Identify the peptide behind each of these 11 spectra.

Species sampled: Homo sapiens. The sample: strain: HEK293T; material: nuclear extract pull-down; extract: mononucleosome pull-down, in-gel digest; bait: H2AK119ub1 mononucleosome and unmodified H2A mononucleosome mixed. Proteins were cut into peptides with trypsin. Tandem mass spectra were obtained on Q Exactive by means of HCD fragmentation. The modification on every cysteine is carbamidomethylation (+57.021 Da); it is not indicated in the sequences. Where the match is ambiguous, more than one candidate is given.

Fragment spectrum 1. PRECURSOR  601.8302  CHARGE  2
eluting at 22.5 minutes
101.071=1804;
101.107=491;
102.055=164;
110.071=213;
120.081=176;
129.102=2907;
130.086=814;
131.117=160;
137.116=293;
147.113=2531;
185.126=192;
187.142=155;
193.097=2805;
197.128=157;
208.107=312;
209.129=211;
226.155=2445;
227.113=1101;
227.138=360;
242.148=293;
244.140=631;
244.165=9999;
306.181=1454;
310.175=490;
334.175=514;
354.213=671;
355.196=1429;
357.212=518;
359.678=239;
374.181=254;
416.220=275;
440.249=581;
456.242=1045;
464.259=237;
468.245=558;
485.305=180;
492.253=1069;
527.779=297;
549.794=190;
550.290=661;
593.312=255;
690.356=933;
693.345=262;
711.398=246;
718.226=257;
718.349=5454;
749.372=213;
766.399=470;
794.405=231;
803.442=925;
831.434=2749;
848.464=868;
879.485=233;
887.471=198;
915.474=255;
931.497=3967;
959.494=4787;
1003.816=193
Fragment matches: 147.113 is y(1) +K, 244.165 is y(2) +P, 485.305 is y(4) +LQ, 711.398 is y(6) +PE, 244.140 is b(2) +SR, 492.253 is b(4) +FT, 718.349 is b(6) +PE, 359.678 is b(6)++, 831.434 is b(7) +L, 416.220 is b(7)++, 959.494 is b(8) +Q, 129.102 is y(1)-H2O, 130.086 is y(1)-NH3, 226.155 is y(2)-H2O, 227.138 is y(2)-NH3, 354.213 is y(3)-H2O, 355.196 is y(3)-NH3, 549.794 is y(9)-NH3++, 227.113 is b(2)-NH3, 374.181 is b(3)-NH3, 464.259 is a(4), 690.356 is a(6), 803.442 is a(7), 931.497 is a(8), 593.312 is parent-NH3++, 242.148 is internal LQ, 468.245 is internal PELQ, 101.071 is imm(Q), 101.107 is imm(K), 102.055 is imm(E), 120.081 is imm(F)
Leading candidate: SRFTPELQPK (very strong)
Monoisotopic mass: 1201.6455 Da
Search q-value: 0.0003
Order not fixed by the main ion series: S1-R2, F3-T4, P5-E6

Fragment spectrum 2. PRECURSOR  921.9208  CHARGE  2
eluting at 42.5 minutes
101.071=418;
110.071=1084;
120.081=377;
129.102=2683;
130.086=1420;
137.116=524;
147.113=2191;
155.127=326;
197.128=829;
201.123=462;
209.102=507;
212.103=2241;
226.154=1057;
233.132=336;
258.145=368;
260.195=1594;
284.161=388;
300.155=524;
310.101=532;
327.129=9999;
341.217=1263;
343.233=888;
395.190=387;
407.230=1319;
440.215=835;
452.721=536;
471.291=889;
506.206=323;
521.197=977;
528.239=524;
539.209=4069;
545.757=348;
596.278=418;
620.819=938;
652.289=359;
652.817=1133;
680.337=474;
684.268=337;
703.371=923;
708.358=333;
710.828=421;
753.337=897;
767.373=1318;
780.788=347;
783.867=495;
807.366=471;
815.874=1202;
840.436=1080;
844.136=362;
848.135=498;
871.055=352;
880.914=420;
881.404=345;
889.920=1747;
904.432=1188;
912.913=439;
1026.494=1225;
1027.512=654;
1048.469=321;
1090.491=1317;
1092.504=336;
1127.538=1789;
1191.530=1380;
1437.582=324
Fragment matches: 147.113 is y(1) +K, 260.195 is y(2) +L, 407.230 is y(3) +M[Oxidation], 680.337 is y(5) +CI, 767.373 is y(6) +S, 904.432 is y(7) +H, 1090.491 is y(9) +GE, 545.757 is y(9)++, 1191.530 is y(10) +T, 596.278 is y(10)++, 652.817 is y(11)++ +L, 815.874 is y(14)++ +PND, 539.209 is b(5), 652.289 is b(6) +L, 753.337 is b(7) +T, 129.102 is y(1)-H2O, 130.086 is y(1)-NH3, 343.233 is y(3)-CH4SO, 840.436 is y(7)-CH4SO, 1026.494 is y(9)-CH4SO, 1127.538 is y(10)-CH4SO, 620.819 is y(11)-CH4SO++, 807.366 is y(14)-NH3++, 521.197 is b(5)-H2O, 889.920 is parent-CH4SO++, 912.913 is parent-H2O++, 327.129 is internal PND, 440.215 is internal PNDL, 101.071 is imm(Q), 110.071 is imm(H)
Leading candidate: [Gln->pyro-Glu]-QTPNDLTGEHSCIM[Oxidation]LK (very strong)
Monoisotopic mass: 1841.8288 Da
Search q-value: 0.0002
Order not fixed by the main ion series: Q1-T2, P3-D5, G8-E9, C12-I13

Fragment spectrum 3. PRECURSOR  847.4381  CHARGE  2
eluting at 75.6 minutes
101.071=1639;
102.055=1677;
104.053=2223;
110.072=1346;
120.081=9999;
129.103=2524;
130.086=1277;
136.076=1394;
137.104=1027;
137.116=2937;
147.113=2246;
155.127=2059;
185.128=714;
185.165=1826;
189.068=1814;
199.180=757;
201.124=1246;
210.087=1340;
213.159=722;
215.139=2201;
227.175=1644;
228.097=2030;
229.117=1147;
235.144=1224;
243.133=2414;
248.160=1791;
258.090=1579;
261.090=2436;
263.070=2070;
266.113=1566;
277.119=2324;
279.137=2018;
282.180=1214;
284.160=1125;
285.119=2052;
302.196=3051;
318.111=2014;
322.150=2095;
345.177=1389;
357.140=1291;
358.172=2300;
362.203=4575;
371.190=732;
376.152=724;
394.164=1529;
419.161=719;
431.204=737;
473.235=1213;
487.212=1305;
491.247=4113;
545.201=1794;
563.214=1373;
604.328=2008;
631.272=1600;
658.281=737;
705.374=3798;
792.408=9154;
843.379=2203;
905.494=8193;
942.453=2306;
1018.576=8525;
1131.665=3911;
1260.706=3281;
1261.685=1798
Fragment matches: 147.113 is y(1) +K, 248.160 is y(2) +T, 362.203 is y(3) +N, 491.247 is y(4) +E, 604.328 is y(5) +L, 705.374 is y(6) +T, 792.408 is y(7) +S, 905.494 is y(8) +L, 1018.576 is y(9) +L, 1131.665 is y(10) +I, 1260.706 is y(11) +E, 563.214 is b(6), 129.103 is y(1)-H2O, 130.086 is y(1)-NH3, 345.177 is y(3)-NH3, 473.235 is y(4)-H2O, 228.097 is b(3)-H2O, 285.119 is b(4)-H2O, 545.201 is b(6)-H2O, 658.281 is b(7)-H2O, 189.068 is internal GM, 199.180 is internal IL-CO, 201.124 is internal LS, 215.139 is internal TL, 227.175 is internal IL, 243.133 is internal EI, 261.090 is internal ME, 318.111 is internal GME, 419.161 is internal TGME, 102.055 is imm(E), 104.053 is imm(M)
Leading candidate: GSTGMEILLSTLENTK (very strong)
Monoisotopic mass: 1692.8604 Da
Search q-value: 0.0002
Order not fixed by the main ion series: G1-M5

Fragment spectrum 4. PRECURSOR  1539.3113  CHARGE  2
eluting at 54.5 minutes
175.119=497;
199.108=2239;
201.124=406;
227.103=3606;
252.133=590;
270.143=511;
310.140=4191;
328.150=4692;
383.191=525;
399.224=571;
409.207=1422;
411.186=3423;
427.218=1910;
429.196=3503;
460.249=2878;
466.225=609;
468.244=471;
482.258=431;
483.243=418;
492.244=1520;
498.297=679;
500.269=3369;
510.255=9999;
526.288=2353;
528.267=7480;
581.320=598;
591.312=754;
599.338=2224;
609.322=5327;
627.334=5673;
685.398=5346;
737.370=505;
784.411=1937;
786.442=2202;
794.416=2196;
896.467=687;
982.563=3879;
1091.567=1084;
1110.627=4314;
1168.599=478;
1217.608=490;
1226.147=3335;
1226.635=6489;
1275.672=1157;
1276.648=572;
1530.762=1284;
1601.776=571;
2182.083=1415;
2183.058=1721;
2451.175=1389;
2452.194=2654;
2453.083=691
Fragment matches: 175.119 is y(1) +R, 460.249 is y(4) +PTS, 685.398 is y(6) +PK, 786.442 is y(7) +T, 982.563 is y(9) +PV, 1110.627 is y(10) +Q, 1091.567 is y(20)++, 1226.147 is y(23)++ +PTA, 1275.672 is y(24)++ +V, 199.108 is b(2) +TP, 328.150 is b(3) +E, 429.196 is b(4) +T, 528.267 is b(5) +V, 627.334 is b(6) +V, 896.467 is b(9) +PTA, 1168.599 is y(22)-H2O++, 1217.608 is y(23)-NH3++, 310.140 is b(3)-H2O, 411.186 is b(4)-H2O, 510.255 is b(5)-H2O, 609.322 is b(6)-H2O, 500.269 is a(5), 599.338 is a(6), 201.124 is internal TV, 227.103 is internal PE, 252.133 is internal PTA-H2O, 270.143 is internal PTA, 427.218 is internal PETV, 468.244 is internal PELQ, 526.288 is internal PETVV
Leading candidate: TPETVVPTAPELQISTSTDQPVTPKPTSR (strong)
Monoisotopic mass: 3076.5928 Da
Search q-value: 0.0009
Order not fixed by the main ion series: T1-P2, P7-A9, P10-D19, P21-V22, P24-K25, P26-S28

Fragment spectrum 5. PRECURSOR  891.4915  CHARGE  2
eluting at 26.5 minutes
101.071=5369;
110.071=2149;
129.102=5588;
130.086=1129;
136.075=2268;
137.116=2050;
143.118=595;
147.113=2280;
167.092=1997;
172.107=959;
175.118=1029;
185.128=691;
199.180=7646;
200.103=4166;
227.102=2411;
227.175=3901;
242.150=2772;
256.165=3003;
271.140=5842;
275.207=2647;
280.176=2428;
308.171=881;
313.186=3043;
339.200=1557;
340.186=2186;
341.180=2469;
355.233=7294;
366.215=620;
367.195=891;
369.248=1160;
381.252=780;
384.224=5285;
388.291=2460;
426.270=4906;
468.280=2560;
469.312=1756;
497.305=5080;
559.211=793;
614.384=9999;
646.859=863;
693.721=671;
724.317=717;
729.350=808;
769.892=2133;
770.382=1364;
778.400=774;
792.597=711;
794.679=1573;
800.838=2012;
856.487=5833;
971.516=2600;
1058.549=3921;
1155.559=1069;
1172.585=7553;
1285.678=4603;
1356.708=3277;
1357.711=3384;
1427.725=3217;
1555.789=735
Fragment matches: 147.113 is y(1) +K, 275.207 is y(2) +K, 388.291 is y(3) +I, 614.384 is y(5) +PE, 856.487 is y(8) +GGQ, 971.516 is y(9) +D, 1058.549 is y(10) +S, 1172.585 is y(11) +N, 1285.678 is y(12) +I, 1356.708 is y(13) +A, 1427.725 is y(14) +A, 1555.789 is y(15) +Q, 778.400 is y(15)++, 227.175 is b(2) +II, 355.233 is b(3) +Q, 426.270 is b(4) +A, 497.305 is b(5) +A, 129.102 is y(1)-H2O, 130.086 is y(1)-NH3, 1155.559 is y(11)-NH3, 769.892 is y(15)-NH3++, 199.180 is a(2), 469.312 is a(5), 172.107 is internal QA-CO, 185.128 is internal AI, 200.103 is internal QA, 227.102 is internal PE, 242.150 is internal IQ, 256.165 is internal AAI, 271.140 is internal QAA, 313.186 is internal IQA, 340.186 is internal PEI, 384.224 is internal IQAA, 468.280 is internal PEIK, 101.071 is imm(Q), 1357.711 is y(13) iso1
Leading candidate: IIQAAINSDGGQPEIKK (very strong)
Monoisotopic mass: 1780.9683 Da
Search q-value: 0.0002
Order not fixed by the main ion series: G10-Q12, P13-E14

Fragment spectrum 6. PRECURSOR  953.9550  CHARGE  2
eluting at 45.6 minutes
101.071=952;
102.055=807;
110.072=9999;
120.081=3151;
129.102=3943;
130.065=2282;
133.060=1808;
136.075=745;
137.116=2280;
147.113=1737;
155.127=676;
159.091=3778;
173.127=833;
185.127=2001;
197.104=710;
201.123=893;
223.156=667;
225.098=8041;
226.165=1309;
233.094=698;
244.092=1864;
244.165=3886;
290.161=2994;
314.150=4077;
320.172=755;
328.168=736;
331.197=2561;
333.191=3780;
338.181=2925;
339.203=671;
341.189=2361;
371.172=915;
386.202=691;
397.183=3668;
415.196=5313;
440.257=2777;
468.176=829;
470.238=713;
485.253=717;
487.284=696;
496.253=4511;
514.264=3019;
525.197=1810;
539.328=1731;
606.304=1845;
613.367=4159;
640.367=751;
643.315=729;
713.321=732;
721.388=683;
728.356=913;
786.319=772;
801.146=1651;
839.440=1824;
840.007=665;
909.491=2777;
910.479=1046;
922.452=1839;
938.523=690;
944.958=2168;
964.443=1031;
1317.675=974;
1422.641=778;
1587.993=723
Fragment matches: 147.113 is y(1) +K, 333.191 is y(2) +W, 606.304 is y(4) +SW, 964.443 is y(7) +QTE, 1422.641 is y(12), 225.098 is b(2) +HS, 338.181 is b(3) +L, 485.253 is b(4) +F, 643.315 is b(6) +GT, 129.102 is y(1)-H2O, 320.172 is b(3)-H2O, 197.104 is a(2), 944.958 is parent-H2O++, 101.071 is imm(Q), 102.055 is imm(E), 110.072 is imm(H), 120.081 is imm(F), 159.091 is imm(W)
Leading candidate: HSLFGTGKDQTESWWK (very strong)
Monoisotopic mass: 1905.9010 Da
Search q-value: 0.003
Order not fixed by the main ion series: H1-S2, G5-T6, G7-D9, Q10-E12, S13-W14

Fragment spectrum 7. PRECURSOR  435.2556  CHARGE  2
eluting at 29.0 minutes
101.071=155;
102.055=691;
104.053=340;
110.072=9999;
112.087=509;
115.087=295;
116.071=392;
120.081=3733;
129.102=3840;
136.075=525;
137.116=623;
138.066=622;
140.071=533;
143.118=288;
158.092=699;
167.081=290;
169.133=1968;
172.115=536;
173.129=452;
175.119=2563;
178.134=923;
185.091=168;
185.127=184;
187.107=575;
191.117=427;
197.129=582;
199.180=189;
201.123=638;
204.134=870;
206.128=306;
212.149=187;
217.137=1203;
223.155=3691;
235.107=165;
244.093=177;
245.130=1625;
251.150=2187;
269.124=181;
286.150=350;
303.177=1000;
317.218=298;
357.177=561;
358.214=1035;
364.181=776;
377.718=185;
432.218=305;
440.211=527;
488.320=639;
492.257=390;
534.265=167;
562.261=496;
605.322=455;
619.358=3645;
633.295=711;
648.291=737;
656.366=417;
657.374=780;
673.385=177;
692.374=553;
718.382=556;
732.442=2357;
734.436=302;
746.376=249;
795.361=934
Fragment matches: 175.119 is y(1) +R, 488.320 is y(4) +LLS, 619.358 is y(5) +M, 732.442 is y(6) +L, 251.150 is b(2) +HL, 158.092 is y(1)-NH3, 364.181 is b(3)-H2O, 223.155 is a(2), 173.129 is internal LS-CO, 201.123 is internal LS, 217.137 is internal LM-CO, 245.130 is internal LM, 358.214 is internal LML, 104.053 is imm(M), 110.072 is imm(H), 112.087 is imm(R-NH3)
Leading candidate: HLMLLSR (very strong)
Monoisotopic mass: 868.4953 Da
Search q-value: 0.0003
Order not fixed by the main ion series: L4-S6

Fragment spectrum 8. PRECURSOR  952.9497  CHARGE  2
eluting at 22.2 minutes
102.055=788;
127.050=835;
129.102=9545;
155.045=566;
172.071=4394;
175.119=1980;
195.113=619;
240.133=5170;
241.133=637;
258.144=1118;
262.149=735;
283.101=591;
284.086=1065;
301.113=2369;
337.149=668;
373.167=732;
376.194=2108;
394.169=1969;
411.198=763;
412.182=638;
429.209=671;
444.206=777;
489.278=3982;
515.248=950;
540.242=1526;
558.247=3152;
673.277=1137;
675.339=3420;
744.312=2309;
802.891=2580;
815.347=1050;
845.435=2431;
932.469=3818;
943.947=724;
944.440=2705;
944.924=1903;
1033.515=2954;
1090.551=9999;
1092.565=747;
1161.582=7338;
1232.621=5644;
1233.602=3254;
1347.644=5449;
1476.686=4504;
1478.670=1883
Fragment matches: 175.119 is y(1) +R, 262.149 is y(2) +S, 376.194 is y(3) +N, 489.278 is y(4) +L, 675.339 is y(6) +GE, 845.435 is y(8) +GL, 932.469 is y(9) +S, 1033.515 is y(10) +T, 1090.551 is y(11) +G, 1161.582 is y(12) +A, 1232.621 is y(13) +A, 1347.644 is y(14) +D, 1476.686 is y(15) +E, 802.891 is y(16)++ +K, 172.071 is b(2) +GN, 301.113 is b(3) +E, 429.209 is b(4) +K, 558.247 is b(5) +E, 673.277 is b(6) +D, 744.312 is b(7) +A, 815.347 is b(8) +A, 155.045 is b(2)-NH3, 283.101 is b(3)-H2O, 284.086 is b(3)-NH3, 411.198 is b(4)-H2O, 412.182 is b(4)-NH3, 540.242 is b(5)-H2O, 943.947 is parent-H2O++, 944.440 is parent-NH3++, 240.133 is internal EK-H2O, 258.144 is internal EK, 444.206 is internal KEDA, 102.055 is imm(E)
Leading candidate: GNEKEDAAGTSGLGELNSR (very strong)
Monoisotopic mass: 1903.8872 Da
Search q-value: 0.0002
Order not fixed by the main ion series: G1-N2, G12-L13, G14-E15

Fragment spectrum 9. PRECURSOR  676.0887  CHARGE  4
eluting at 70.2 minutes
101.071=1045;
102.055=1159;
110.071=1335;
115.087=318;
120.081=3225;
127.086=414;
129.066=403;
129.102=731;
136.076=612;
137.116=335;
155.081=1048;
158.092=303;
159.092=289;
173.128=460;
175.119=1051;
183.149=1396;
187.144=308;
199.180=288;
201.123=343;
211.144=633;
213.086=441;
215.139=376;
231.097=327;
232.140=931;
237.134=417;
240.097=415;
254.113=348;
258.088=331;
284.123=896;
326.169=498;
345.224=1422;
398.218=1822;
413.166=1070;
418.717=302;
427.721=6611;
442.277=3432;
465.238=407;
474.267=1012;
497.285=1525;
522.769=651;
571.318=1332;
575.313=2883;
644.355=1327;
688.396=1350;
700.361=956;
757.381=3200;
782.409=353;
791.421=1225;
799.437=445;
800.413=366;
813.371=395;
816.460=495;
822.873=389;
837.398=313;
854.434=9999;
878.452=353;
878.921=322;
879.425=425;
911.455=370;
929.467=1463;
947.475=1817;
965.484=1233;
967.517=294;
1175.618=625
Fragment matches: 175.119 is y(1) +R, 232.140 is y(2) +G, 345.224 is y(3) +L, 474.267 is y(4) +E, 575.313 is y(5) +T, 688.396 is y(6) +L, 816.460 is y(7) +Q, 211.144 is b(2) +LP, 326.169 is b(3) +D, 878.921 is b(15)++, 158.092 is y(1)-NH3, 799.437 is y(7)-NH3, 813.371 is b(14)-H2O++, 183.149 is a(2), 101.071 is imm(Q), 102.055 is imm(E), 110.071 is imm(H), 136.076 is imm(Y), 879.425 is b(15)++ iso1
Leading candidate: LPDMLKDHYPCVSSLEQLTELGR (strong)
Monoisotopic mass: 2700.3251 Da
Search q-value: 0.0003
Order not fixed by the main ion series: L1-P2, M4-L15

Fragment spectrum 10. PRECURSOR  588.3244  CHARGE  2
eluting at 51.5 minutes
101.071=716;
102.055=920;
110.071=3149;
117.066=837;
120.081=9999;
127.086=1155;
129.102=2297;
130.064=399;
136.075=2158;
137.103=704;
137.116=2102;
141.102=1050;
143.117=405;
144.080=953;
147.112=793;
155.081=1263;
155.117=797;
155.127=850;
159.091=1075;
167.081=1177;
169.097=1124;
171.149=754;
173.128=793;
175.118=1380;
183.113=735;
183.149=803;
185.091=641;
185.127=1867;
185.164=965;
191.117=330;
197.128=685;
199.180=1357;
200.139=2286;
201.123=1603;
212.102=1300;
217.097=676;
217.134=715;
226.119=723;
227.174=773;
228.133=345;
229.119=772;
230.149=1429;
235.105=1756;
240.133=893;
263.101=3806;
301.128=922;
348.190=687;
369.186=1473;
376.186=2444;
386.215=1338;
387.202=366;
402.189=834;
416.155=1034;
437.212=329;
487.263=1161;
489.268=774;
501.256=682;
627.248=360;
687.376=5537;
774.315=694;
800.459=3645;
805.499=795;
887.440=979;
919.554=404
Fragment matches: 175.118 is y(1) +R, 386.215 is y(3) +PN, 487.263 is y(4) +T, 687.376 is y(6) +VT, 800.459 is y(7) +L, 263.101 is b(2) +FD, 376.186 is b(3) +I, 489.268 is b(4) +L, 369.186 is y(3)-NH3, 235.105 is a(2), 348.190 is a(3), 120.081 is imm(F)
Leading candidate: FDILVTTPNR (very strong)
Monoisotopic mass: 1174.6346 Da
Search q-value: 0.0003
Order not fixed by the main ion series: F1-D2, V5-T6, P8-N9

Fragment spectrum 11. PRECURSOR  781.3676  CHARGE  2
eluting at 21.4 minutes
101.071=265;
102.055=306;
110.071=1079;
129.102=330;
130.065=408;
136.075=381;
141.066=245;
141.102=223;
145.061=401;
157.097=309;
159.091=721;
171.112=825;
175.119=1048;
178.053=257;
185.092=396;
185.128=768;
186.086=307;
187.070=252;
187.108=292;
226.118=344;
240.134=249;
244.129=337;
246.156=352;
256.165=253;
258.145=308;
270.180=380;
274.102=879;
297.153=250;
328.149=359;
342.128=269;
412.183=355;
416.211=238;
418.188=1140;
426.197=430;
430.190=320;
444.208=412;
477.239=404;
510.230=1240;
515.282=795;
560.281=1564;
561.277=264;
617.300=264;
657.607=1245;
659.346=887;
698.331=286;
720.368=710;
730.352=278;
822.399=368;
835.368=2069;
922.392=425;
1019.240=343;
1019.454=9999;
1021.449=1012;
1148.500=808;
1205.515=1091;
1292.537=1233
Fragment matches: 175.119 is y(1) +R, 477.239 is y(4) +STN, 835.368 is y(7) +PCT, 418.188 is y(7)++, 922.392 is y(8) +S, 1019.454 is y(9) +P, 510.230 is y(9)++, 1148.500 is y(10) +E, 1205.515 is y(11) +G, 1292.537 is y(12) +S, 171.112 is b(2) +LG, 270.180 is b(3) +V, 560.281 is y(5)-H2O, 129.102 is internal GV-CO, 145.061 is internal SG, 157.097 is internal GV, 185.092 is internal PS, 187.070 is internal GE, 187.108 is internal VS, 226.118 is internal GVS-H2O, 244.129 is internal GVS, 274.102 is internal SGE, 102.055 is imm(E)
Leading candidate: LGVSGEPSPCTSTNR (very strong)
Monoisotopic mass: 1560.7202 Da
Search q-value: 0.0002
Order not fixed by the main ion series: L1-G2, P9-T11, S12-N14